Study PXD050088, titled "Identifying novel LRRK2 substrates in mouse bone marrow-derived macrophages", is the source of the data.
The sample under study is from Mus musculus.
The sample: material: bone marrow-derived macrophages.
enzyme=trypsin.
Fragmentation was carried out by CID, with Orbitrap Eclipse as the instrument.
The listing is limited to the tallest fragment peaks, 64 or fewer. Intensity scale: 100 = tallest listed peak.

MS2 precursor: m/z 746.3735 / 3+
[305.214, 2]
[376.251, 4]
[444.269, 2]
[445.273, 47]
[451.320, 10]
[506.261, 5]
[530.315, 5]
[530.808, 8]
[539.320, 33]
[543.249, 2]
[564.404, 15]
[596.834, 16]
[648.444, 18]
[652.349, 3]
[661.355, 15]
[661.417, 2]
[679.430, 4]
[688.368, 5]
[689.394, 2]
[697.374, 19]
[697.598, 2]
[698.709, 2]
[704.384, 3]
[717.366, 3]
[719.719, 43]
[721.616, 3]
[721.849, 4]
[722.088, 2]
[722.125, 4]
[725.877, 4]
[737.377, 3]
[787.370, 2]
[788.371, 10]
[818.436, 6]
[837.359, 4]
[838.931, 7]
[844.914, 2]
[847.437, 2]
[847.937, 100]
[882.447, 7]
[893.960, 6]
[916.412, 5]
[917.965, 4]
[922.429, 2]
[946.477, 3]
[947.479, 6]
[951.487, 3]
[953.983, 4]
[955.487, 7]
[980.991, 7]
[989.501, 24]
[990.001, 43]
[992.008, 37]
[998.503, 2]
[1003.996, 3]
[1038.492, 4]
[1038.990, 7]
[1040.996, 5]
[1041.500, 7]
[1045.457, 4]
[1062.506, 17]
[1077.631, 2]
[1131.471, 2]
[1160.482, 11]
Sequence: (tmtpro)-AS(ph)PFEEDQNRDLK(tmtpro)
Confidence: almost certain
Formula: C81[13C]14H152N21[15N]4O34P
Calculated mass: 2236.1022 Da
Bond coverage: 9 of 12
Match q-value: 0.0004
From protein: Pumilio homolog 2 (Pum2, Q80U58)
Protein's organism: Mus musculus
Neutral mass: 2236.099 Da
Fragment ions: 451.320 -> y1 +K(tmtpro) | 564.404 -> y2 +L | 679.430 -> y3 +D | 1077.631 -> y6 +QNR | 539.320 -> y6^2 | 596.834 -> y7^2 +D | 661.355 -> y8^2 +E | 725.877 -> y9^2 +E | 847.937 -> y11^2 +PF | 376.251 -> b1 +(tmtpro)-A | 543.249 -> b2 +S(ph) | 787.370 -> b4 +PF | 916.412 -> b5 +E | 1045.457 -> b6 +E | 1160.482 -> b7 +D | 837.359 -> b11^2 | 661.417 -> y3-H2O | 530.315 -> y6-H2O^2 | 530.808 -> y6-NH3^2 | 652.349 -> y8-H2O^2 | 717.366 -> y9-NH3^2 | 838.931 -> y11-H2O^2 | 882.447 -> y12-H3PO4^2 | 922.429 -> y12-H2O^2 | 445.273 -> b2-H3PO4 | 689.394 -> b4-H3PO4 | 818.436 -> b5-H3PO4 | 947.479 -> b6-H3PO4 | 1062.506 -> b7-H3PO4 | 788.371 -> b11-H3PO4^2 | 844.914 -> b12-H3PO4^2 | 305.214 -> tag ion